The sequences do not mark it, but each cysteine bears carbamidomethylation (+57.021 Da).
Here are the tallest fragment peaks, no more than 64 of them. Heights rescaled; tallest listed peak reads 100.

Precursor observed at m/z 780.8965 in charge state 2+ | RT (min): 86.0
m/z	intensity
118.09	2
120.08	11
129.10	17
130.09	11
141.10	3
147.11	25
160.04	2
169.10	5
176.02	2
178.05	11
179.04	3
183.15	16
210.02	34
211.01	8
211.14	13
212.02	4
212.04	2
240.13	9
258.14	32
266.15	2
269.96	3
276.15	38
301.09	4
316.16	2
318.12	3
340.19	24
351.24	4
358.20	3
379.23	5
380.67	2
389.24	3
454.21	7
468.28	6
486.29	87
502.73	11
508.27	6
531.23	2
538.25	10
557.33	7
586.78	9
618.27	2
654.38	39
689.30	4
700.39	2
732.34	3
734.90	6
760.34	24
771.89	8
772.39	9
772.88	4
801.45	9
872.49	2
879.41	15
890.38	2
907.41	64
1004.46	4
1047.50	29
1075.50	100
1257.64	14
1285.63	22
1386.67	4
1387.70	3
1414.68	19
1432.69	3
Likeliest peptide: CRVN[+0.9840]SAAFPAPIEK (probable)
Chemical formula: C68H109N19O21S
Intensity explained: 87%
Cleavages seen: 10 of 13
Residues the ladder does not order: C1-N4
Assigned peaks: 120.08 -> imm F, 129.10 -> y1-H2O, 130.09 -> y1-NH3, 141.10 -> PA-CO internal, 147.11 -> y1, 169.10 -> PA internal, 183.15 -> PI-CO internal, 211.14 -> PI internal, 258.14 -> y2-H2O, 266.15 -> PAP internal, 276.15 -> y2, 316.16 -> AFP internal, 340.19 -> PIE internal, 379.23 -> PAPI internal, 380.67 -> b7(2+), 389.24 -> y3, 454.21 -> b8(2+), 468.28 -> y4-H2O, 486.29 -> y4, 502.73 -> b9(2+), 508.27 -> PAPIE internal, 531.23 -> b4, 538.25 -> b10(2+), 557.33 -> y5, 586.78 -> b11(2+), 618.27 -> b5, 654.38 -> y6, 689.30 -> b6, 732.34 -> a7, 760.34 -> b7, 771.89 -> precursor-H2O(2+), 772.39 -> precursor-NH3(2+), 801.45 -> y7, 872.49 -> y8, 879.41 -> a8, 890.38 -> b8-NH3, 907.41 -> b8, 1004.46 -> b9, 1047.50 -> a10, 1075.50 -> b10, 1257.64 -> a12, 1285.63 -> b12, 1386.67 -> a13, 1414.68 -> b13

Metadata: Species listed for the study: Homo sapiens and Mus musculus. Enzyme: trypsin. What were the spectra measured on? Q Exactive.